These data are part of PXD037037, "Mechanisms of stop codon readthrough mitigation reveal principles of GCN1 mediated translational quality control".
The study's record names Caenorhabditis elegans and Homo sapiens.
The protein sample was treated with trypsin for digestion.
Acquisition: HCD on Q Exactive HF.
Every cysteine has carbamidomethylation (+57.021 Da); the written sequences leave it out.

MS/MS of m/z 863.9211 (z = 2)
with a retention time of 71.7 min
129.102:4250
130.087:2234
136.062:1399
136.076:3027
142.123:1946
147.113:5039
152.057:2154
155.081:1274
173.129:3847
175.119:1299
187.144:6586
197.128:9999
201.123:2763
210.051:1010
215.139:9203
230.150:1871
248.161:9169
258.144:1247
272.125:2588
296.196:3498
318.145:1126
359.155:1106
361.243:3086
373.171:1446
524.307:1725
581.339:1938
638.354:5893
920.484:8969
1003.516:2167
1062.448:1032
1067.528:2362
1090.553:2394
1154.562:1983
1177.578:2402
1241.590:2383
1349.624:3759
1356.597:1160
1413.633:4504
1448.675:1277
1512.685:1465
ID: ITVGDSSM[Oxidation]GPQGGYITK
Estimated probability: 99%
Chemical formula: C73H119N19O27S
Monoisotopic mass: 1725.8244 Da
Error: +1.9 ppm
Matched intensity: 88%
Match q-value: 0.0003
Protein: Synaptosomal-associated protein (ric-4, A5PEW5)
Position in protein: 149-165
Residues the ladder does not order: I1-T2, G9-Q11
Peaks accounted for:
129.102:4250 = y1-H2O
130.087:2234 = y1-NH3
136.062:1399 = ?
136.076:3027 = Y immonium
142.123:1946 = ?
147.113:5039 = y1
152.057:2154 = ?
155.081:1274 = internal GP
173.129:3847 = internal TV-CO
175.119:1299 = ?
187.144:6586 = a2
197.128:9999 = b2-H2O
201.123:2763 = internal TV
210.051:1010 = ?
215.139:9203 = b2
230.150:1871 = y2-H2O
248.161:9169 = y2
258.144:1247 = internal TVG
272.125:2588 = internal VGD
296.196:3498 = b3-H2O
318.145:1126 = ?
359.155:1106 = internal VGDS
361.243:3086 = y3
373.171:1446 = internal TVGD
524.307:1725 = y4
581.339:1938 = y5
638.354:5893 = y6
920.484:8969 = y9
1003.516:2167 = y10-CH4SO
1062.448:1032 = ?
1067.528:2362 = y10
1090.553:2394 = y11-CH4SO
1154.562:1983 = y11
1177.578:2402 = y12-CH4SO
1241.590:2383 = y12
1349.624:3759 = ?
1356.597:1160 = y13
1413.633:4504 = y14
1448.675:1277 = ?
1512.685:1465 = y15